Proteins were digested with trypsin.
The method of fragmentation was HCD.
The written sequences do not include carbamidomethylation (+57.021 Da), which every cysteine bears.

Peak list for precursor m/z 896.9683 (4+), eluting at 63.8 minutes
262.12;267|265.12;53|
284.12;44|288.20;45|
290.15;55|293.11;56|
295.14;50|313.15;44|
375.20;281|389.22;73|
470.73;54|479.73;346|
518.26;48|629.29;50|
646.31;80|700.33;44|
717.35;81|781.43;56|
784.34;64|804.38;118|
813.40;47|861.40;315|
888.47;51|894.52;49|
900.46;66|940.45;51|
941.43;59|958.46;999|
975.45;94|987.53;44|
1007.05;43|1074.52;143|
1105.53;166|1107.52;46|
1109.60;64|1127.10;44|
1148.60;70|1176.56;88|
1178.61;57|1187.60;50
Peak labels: -
Suggested sequence: unassigned
Neutral mass: 3583.844 Da